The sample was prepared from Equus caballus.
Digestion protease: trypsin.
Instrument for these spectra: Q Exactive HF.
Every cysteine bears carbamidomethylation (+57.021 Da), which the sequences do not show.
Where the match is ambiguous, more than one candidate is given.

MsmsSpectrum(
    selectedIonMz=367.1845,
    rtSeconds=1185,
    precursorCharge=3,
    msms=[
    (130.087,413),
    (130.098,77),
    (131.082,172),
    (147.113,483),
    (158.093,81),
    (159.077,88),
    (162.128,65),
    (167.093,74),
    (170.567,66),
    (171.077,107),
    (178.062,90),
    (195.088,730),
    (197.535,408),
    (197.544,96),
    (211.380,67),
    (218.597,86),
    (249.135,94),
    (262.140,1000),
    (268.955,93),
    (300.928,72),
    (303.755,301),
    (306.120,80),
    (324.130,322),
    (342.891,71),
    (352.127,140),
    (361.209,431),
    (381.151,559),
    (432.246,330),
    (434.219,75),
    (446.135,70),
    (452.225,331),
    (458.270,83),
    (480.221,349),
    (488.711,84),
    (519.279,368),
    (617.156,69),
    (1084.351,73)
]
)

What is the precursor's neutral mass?
It is 1098.532 Da, since (m/z − 1.00728) × 3 gives that value.

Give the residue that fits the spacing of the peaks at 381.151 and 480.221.
The distance between the peaks is 99.070, which fits the residue mass of valine (V), 99.068.

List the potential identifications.
  GHEGVTSAVDK (0.99)

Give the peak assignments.
130.087 → y1-NH3
131.082 → SA-CO internal
147.113 → y1
159.077 → SA internal
167.093 → a2
195.088 → b2
262.140 → y2
306.120 → b3-H2O
324.130 → b3
361.209 → y3
381.151 → b4
432.246 → y4
452.225 → a5
480.221 → b5
519.279 → y5

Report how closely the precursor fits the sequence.
The expected m/z is 367.1841, making the error +1.0 ppm.

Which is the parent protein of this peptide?
CD151 molecule (CD151, F6RLK0), residues 484 to 494.

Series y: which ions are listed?
y1, y2, y3, y4 and y5.

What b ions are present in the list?
b2, b3, b4 and b5.